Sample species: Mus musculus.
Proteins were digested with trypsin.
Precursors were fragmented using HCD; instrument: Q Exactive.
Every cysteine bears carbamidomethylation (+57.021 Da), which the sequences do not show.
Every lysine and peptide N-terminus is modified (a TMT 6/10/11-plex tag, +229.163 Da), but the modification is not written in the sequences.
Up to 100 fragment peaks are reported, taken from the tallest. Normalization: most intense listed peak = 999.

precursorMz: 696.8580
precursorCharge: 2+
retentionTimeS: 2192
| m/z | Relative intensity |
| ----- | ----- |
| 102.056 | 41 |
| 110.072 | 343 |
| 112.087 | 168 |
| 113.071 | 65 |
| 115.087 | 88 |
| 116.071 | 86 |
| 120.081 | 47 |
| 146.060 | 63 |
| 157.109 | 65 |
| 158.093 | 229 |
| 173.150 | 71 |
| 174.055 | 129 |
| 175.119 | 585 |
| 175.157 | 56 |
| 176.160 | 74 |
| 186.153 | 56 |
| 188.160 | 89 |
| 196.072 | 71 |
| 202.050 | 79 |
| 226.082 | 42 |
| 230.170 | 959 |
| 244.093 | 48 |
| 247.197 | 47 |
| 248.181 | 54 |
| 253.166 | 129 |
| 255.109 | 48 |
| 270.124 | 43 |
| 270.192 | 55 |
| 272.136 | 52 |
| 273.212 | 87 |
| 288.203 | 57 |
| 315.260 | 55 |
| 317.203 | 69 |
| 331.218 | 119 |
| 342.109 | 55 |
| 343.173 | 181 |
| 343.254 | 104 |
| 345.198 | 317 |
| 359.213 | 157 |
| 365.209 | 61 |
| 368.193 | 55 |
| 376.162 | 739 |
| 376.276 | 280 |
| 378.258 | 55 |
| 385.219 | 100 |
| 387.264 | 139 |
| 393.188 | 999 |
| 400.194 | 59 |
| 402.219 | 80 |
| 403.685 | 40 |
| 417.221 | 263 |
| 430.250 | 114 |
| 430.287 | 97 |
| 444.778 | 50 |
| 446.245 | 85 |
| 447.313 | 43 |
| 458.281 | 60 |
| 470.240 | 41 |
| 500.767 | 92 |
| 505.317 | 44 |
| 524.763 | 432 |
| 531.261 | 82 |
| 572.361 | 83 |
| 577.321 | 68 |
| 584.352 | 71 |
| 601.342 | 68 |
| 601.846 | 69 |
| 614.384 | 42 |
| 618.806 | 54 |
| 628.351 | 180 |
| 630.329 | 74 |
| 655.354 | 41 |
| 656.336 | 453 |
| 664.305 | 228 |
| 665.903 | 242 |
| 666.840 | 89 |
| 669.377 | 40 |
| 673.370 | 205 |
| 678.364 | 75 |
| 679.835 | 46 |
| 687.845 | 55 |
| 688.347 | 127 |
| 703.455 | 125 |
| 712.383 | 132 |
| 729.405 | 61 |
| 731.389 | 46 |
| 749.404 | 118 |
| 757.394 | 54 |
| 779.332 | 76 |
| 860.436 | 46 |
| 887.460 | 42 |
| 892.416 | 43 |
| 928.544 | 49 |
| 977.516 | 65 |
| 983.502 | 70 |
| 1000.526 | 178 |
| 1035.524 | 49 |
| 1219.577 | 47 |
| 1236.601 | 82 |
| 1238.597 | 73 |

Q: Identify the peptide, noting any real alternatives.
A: DLRDVGDW(diox)R (0.90)

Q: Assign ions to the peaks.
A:
* 112.09 = imm R-NH3
* 157.11 = y1-H2O
* 158.09 = y1-NH3
* 175.12 = y1
* 230.17 = intact tag
* 317.20 = a1
* 345.20 = b1
* 365.21 = b4(2+)
* 376.16 = y2-NH3
* 385.22 = int. LRD
* 393.19 = y2
* 430.29 = a2
* 458.28 = b2
* 500.77 = b7(2+)
* 524.76 = y8(2+)
* 614.38 = b3
* 664.31 = y5
* 687.85 = precursor-H2O(2+)
* 688.35 = precursor-NH3(2+)
* 712.38 = b4-NH3
* 729.41 = b4
* 779.33 = y6
* 983.50 = b7-NH3
* 1000.53 = b7

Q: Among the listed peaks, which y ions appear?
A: y1, y2, y5, y6 and y8.

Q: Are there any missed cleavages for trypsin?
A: 1 missed, following R3.

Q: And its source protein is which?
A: Troponin I, fast skeletal muscle (Tnni2, P13412), residues 154 to 162.

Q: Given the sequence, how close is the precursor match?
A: The calculated m/z is 696.8571, so the error is +1.3 ppm.